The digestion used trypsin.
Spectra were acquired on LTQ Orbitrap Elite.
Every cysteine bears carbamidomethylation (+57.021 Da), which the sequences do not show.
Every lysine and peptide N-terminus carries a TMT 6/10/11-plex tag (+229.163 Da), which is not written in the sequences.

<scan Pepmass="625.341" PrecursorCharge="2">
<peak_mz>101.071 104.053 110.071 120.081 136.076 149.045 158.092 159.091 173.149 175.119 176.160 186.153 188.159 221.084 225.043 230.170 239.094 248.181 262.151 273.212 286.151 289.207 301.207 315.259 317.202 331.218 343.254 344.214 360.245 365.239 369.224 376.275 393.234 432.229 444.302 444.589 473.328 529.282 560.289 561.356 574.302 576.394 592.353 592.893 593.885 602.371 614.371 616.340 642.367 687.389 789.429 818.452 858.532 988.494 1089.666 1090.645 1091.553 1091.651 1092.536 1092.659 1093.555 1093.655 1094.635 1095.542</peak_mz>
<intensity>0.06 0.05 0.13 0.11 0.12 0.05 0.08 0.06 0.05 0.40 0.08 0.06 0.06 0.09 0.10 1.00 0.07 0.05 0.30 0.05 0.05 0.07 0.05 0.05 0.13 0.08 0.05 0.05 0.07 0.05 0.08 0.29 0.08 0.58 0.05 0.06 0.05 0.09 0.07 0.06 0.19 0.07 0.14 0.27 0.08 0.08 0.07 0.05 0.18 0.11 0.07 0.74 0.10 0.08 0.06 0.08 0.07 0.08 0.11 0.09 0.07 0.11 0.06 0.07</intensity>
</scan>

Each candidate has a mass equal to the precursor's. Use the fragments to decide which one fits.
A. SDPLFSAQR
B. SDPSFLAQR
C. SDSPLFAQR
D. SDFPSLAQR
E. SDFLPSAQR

The peptide is SDPLFSAQR (A). Per candidate, the matched b and y ions number 7 for A, 5 for B, 4 for C, 4 for D and 5 for E.

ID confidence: 0.99
Peaks accounted for:
* 175.119 = y1
* 818.452 = y7
* 317.202 = b1
* 432.229 = b2
* 529.282 = b3
* 642.367 = b4
* 789.429 = b5
* 158.092 = y1-NH3
* 286.151 = y2-NH3
* 289.207 = a1
* 614.371 = a4
* 616.340 = precursor-H2O^2
* 101.071 = Imm-Q
* 120.081 = Imm-F
* 230.170 = whole tag